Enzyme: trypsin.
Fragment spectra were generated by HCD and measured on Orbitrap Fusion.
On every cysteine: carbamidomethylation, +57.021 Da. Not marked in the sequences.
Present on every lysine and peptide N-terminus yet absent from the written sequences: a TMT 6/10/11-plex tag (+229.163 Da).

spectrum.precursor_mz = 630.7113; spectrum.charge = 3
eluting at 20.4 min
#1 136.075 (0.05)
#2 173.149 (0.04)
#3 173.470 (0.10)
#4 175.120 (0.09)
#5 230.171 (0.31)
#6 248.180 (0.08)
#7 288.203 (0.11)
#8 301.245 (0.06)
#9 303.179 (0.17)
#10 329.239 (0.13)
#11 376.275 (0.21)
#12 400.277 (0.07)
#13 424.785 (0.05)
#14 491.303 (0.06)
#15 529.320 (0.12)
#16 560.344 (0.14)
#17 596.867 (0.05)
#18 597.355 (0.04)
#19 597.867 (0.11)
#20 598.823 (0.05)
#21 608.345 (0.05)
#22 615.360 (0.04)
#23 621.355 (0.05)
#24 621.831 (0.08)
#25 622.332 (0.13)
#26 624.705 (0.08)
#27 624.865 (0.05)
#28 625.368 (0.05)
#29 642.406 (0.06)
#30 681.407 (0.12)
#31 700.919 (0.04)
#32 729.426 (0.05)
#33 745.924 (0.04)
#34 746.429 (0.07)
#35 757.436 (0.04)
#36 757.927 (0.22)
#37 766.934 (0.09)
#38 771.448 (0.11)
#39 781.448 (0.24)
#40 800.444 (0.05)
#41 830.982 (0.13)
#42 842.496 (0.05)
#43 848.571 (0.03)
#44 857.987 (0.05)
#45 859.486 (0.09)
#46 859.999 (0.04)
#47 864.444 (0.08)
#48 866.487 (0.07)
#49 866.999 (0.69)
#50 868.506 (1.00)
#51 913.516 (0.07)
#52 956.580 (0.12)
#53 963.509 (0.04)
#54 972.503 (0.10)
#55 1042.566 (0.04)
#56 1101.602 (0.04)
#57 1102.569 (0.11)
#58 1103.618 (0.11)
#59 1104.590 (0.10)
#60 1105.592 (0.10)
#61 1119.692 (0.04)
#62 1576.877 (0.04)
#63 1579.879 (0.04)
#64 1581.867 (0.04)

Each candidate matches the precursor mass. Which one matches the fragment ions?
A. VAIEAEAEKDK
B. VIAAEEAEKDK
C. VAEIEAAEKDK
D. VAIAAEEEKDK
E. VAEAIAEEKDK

Answer: C (VAEIEAAEKDK). Matching the b and y ions to the spectrum gives 14 for A, 10 for B, 16 for C, 11 for D and 13 for E.

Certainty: firm
Interpreted peaks: y1 at 376.275 | y2 at 491.303 | y3(2+) at 424.785 | y6(2+) at 560.344 | y7(2+) at 624.865 | y8(2+) at 681.407 | y9(2+) at 745.924 | y10(2+) at 781.448 | b1 at 329.239 | b2 at 400.277 | b3 at 529.320 | b4 at 642.406 | b5 at 771.448 | b7 at 913.516 | b8 at 1042.566 | b10(2+) at 757.927 | a1 at 301.245 | prec-H2O(3+) at 624.705 | intact tag at 230.171 | y7(2+) M+1 at 625.368